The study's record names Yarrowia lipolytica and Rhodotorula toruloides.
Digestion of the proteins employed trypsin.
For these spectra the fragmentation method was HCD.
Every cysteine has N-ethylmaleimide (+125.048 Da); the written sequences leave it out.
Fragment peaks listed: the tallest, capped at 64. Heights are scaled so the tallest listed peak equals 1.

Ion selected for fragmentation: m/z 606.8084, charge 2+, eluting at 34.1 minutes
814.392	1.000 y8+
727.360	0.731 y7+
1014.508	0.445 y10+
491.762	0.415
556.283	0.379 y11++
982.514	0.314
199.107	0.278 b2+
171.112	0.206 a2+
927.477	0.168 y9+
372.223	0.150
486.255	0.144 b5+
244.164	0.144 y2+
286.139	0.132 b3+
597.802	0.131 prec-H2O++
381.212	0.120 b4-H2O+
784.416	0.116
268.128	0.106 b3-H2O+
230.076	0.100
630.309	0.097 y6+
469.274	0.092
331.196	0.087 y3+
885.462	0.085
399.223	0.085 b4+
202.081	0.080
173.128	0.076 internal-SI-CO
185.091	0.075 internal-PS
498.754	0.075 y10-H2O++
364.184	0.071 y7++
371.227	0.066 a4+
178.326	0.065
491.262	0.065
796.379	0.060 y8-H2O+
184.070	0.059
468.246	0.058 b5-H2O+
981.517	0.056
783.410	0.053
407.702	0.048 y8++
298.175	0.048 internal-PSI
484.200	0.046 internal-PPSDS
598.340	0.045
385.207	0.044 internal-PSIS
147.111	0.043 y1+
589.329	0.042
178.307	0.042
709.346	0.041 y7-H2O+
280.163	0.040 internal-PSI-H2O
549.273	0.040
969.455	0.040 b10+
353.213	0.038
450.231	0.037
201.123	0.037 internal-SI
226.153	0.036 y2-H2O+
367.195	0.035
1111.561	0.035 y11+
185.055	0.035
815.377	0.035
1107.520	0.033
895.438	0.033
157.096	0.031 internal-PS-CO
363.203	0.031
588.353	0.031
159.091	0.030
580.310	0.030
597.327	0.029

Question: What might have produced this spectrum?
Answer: TPSISPPSDSPK, high

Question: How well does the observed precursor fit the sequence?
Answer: The error is -0.9 ppm, given a calculated m/z of 606.8090.

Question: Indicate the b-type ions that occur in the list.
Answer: b2, b3, b4, b5 and b10.